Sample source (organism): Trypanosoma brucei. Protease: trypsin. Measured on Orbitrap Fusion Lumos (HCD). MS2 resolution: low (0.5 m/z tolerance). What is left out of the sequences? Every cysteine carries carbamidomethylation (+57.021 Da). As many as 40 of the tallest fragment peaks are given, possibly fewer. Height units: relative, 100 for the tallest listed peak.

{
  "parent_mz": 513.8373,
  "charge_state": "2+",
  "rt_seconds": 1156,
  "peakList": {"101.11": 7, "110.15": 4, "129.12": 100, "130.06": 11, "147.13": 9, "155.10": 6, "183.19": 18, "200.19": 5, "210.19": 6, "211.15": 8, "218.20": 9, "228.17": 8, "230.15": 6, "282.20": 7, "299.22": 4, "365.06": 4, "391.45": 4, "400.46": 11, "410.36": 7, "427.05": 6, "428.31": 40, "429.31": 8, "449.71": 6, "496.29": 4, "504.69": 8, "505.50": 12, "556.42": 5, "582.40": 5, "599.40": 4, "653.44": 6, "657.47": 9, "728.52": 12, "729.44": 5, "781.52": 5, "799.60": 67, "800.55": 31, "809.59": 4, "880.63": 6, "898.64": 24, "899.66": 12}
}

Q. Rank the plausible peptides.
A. KVAATKPLAK (0.99)

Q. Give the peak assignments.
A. 129.12 [y(1)-H2O+], 799.60 [y(8)+], 428.31 [y(4)+], 800.55 [y(8)+ iso1], 898.64 [y(9)+], 728.52 [y(7)+], 899.66 [y(9)+ iso1], 400.46 [y(8)++], 218.20 [y(2)+], 147.13 [y(1)+], 657.47 [y(6)+], 228.17 [b(2)+], 211.15 [b(2)-NH3+], 429.31 [y(4)+ iso1], 410.36 [y(4)-H2O+], 101.11 [a(1)+], 282.20 [b(3)-NH3+], 210.19 [b(2)-H2O+], 582.40 [b(6)-NH3+], 729.44 [y(7)+ iso1], 556.42 [y(5)+], 299.22 [b(3)+], 599.40 [b(6)+], 809.59 [b(8)+]

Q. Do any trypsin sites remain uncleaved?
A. The number of missed sites is 1: after K1.

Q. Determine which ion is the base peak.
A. That's y(1)-H2O+ at m/z 129.12, in other words the last residue (K), charge 1+ after loss of water.

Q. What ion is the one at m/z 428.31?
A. The ion at m/z 428.31 is y(4)+, corresponding to the last 4 residues (PLAK), charge 1+.